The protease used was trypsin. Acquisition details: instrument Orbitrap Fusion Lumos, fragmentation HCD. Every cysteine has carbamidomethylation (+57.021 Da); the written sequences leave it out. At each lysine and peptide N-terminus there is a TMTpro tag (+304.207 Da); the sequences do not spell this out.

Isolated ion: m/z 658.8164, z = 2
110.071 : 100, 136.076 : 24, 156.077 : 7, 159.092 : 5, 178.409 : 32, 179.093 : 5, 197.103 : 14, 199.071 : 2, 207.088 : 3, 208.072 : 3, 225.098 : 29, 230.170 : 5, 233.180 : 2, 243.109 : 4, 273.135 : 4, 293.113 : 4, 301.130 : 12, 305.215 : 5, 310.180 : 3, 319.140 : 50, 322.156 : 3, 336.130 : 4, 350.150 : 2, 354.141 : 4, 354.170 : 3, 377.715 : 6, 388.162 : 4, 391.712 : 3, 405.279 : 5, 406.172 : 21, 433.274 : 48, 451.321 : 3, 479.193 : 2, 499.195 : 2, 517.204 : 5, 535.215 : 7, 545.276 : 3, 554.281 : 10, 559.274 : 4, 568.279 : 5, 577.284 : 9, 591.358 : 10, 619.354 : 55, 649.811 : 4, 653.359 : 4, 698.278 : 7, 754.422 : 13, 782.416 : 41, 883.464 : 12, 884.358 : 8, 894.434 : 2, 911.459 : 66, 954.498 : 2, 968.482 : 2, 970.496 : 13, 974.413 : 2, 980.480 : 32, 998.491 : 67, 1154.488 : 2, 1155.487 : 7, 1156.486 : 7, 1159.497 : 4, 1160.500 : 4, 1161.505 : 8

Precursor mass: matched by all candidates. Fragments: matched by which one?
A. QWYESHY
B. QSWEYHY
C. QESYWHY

A
b and y ions that find a matching peak: 11 for A, 5 for B and 5 for C.

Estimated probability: 0.99
Peak annotations: 110.071 [Imm-H]; 136.076 [Imm-Y]; 159.092 [Imm-W]; 197.103 [SH-CO internal]; 207.088 [SH-H2O internal]; 225.098 [SH internal]; 293.113 [YE internal]; 301.130 [y2-H2O]; 305.215 [whole tag]; 319.140 [y2]; 322.156 [WY-CO internal]; 336.130 [ESH-H2O internal]; 350.150 [WY internal]; 354.141 [ESH internal]; 388.162 [y3-H2O]; 405.279 [a1]; 406.172 [y3]; 433.274 [b1]; 479.193 [WYE internal]; 517.204 [y4-H2O]; 535.215 [y4]; 559.274 [b6-H2O 2+]; 568.279 [b6 2+]; 591.358 [a2]; 619.354 [b2]; 649.811 [precursor-H2O 2+]; 698.278 [y5]; 754.422 [a3]; 782.416 [b3]; 883.464 [a4]; 884.358 [y6]; 894.434 [b4-NH3]; 911.459 [b4]; 970.496 [a5]; 980.480 [b5-H2O]; 998.491 [b5]